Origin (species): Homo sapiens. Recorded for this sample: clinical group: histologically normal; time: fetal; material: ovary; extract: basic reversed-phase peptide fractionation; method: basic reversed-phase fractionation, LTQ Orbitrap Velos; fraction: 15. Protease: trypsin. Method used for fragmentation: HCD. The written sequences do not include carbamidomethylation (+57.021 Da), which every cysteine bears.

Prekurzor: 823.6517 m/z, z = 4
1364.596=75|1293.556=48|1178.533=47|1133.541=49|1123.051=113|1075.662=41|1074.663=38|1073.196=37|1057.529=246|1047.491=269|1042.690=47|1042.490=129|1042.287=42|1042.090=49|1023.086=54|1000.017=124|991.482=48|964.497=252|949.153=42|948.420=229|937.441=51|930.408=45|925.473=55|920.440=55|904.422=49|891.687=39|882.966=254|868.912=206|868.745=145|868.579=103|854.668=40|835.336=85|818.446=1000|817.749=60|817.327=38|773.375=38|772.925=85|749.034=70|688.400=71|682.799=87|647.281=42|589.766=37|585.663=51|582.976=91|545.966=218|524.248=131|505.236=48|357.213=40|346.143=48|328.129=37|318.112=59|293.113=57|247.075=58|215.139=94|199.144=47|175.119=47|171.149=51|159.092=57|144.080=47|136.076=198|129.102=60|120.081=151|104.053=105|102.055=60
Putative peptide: (carb)-FFDHSGTLVMDAYEPEISRLHDSLAIER
Estimated confidence: 90%
Formula: C145H219N39O47S; Calculated monoisotopic mass: 3290.5666 Da; Precursor error: +3.4 ppm; Share of listed intensity explained: 68%; Bonds covered: 10 of 27; Protein's organism: Homo sapiens; Precursor neutral mass: 3290.578 Da; Stretches of unproven order: F1-T7, P15-D22, S23-E27
Matched peaks:
mz,ion
102.055,immonium E
104.053,immonium M
120.081,immonium F
136.076,immonium Y
175.119,y1
215.139,internal-TL
247.075,internal-MD
293.113,internal-YE
318.112,internal-MDA
346.143,internal-VMD
524.248,b9 2+
545.966,y14 3+
589.766,b10 2+
647.281,b11 2+
682.799,b12 2+
688.400,y6
749.034,y19 3+
817.327,b7-H2O
818.446,y14 2+
835.336,b7
882.966,y15 2+
930.408,b8-H2O
948.420,b8
964.497,y16 2+
1000.017,y17 2+
1047.491,b9
1057.529,y18 2+
1123.051,y19 2+
1178.533,b10
1293.556,b11
1364.596,b12